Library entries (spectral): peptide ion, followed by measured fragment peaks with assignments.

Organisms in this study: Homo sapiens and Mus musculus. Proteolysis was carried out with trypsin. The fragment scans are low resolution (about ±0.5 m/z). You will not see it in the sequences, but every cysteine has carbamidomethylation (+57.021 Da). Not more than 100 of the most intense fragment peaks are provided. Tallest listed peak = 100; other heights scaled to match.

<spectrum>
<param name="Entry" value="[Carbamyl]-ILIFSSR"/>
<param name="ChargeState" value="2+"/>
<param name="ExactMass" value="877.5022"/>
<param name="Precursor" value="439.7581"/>
<m_z>129.1 157.0 158.1 175.1 195.1 242.1 251.1 262.1 263.3 267.2 270.1 271.2 299.1 325.2 326.3 327.2 349.2 350.2 361.8 383.2 384.3 418.5 421.5 422.3 423.2 430.6 431.3 496.3 497.3 498.5 530.3 531.4 609.4 610.4 611.4 616.8 617.5 618.6 704.4 722.5 723.5 724.5</m_z>
<intensity>4 11 1 1 2 1 1 10 1 1 32 3 2 3 3 13 23 3 3 81 15 33 17 9 5 13 6 100 23 1 20 3 47 15 1 2 8 2 2 28 12 1</intensity>
<label>"a1" "b1" "" "y1" "" "" "" "y2" "" "" "b2" "" "" "" "" "" "y3" "y3 M+1" "y6^2" "b3" "b3 M+1" "" "" "" "" "p-18^2" "" "y4" "y4 M+1" "" "b4" "b4 M+1" "y5" "y5 M+1" "" "" "b5" "b5 M+1" "" "y6" "y6 M+1" ""</label>
</spectrum>
ID confidence: 90%